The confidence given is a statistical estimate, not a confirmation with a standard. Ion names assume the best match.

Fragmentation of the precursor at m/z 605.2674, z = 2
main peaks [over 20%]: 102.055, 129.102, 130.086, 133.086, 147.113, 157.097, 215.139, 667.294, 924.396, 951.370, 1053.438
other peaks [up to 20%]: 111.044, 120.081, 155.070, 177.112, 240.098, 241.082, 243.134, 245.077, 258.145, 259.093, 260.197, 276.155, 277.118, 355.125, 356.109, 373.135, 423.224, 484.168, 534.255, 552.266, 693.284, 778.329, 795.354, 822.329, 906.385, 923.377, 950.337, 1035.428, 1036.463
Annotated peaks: 147.11 -> y1 +K; 276.16 -> y2 +E; 423.22 -> y3 +F; 552.27 -> y4 +E; 667.29 -> y5 +D; 795.35 -> y6 +Q; 924.40 -> y7 +E; 1053.44 -> y8 +E; 157.10 -> b1 +(carb)-L; 130.09 -> y1-NH3; 534.26 -> y4-H2O; 778.33 -> y6-NH3; 906.39 -> y7-H2O; 1035.43 -> y8-H2O; 129.10 -> a1; 258.15 -> a2; 241.08 -> internal EE-H2O; 245.08 -> internal DE; 259.09 -> internal EE; 277.12 -> internal EF; 355.13 -> internal EQD-H2O; 373.14 -> internal EQD; 102.06 -> imm E; 120.08 -> imm F
Proposed sequence: (carb)-LEEQDEFEK (prob. 0.99)
Modifications: carbamylation on the N-terminus | Formula: C51H76N12O22 | Monoisotopic mass: 1208.5197 Da | Explained intensity: 65% | Source protein: Phosphatidylinositol-3-phosphatase SAC1 (SACM1L, Q9NTJ5) | Residues whose order the peaks leave open: none

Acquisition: Sample organism: Homo sapiens. Sample details: clinical group: histologically normal; time: adult; material: adrenal gland; extract: basic reversed-phase peptide fractionation; method: basic reversed-phase fractionation, LTQ Orbitrap Velos; fraction: 17. Proteolysis was carried out with trypsin. For these spectra the fragmentation method was HCD.